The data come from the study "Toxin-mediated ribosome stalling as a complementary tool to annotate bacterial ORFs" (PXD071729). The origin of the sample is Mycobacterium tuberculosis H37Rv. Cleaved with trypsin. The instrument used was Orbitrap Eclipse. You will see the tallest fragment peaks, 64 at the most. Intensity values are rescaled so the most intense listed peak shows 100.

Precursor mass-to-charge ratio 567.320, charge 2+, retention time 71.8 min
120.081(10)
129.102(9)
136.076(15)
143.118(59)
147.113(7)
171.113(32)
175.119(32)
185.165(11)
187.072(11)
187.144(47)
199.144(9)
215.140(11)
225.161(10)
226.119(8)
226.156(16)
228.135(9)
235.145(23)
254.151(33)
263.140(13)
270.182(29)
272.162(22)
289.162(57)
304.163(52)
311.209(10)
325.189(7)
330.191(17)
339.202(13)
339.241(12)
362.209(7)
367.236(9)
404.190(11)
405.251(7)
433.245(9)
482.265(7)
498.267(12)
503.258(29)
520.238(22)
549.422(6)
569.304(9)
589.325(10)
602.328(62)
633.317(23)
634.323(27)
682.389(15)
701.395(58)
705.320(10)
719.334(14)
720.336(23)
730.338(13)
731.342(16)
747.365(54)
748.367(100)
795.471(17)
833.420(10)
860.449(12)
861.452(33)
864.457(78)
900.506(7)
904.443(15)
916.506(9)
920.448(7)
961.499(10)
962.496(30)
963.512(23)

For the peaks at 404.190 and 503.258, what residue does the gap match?
The separation is 99.068, consistent with valine (V) at residue mass 99.068.

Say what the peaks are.
y1 = 175.119; y2 = 289.162; y3 = 404.190; y4 = 503.258; y5 = 602.328; y6 = 701.395; y7 = 864.457; y8(2+) = 482.265; b2 = 171.113; b3 = 270.182; b4 = 433.245; a2 = 143.118; a4 = 405.251; int(VYV) = 362.209; imm Y = 136.076

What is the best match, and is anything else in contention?
GLVYVVVDNR
How sure: almost certain
Other candidates: none found
Another precursor seems to contribute: GLTINLTDER/2 at m/z 566.30, with b3 = 272.162; y2 = 304.163; y4 = 520.238; y5 = 633.317; y6 = 747.365; y7 = 860.449; y8 = 961.499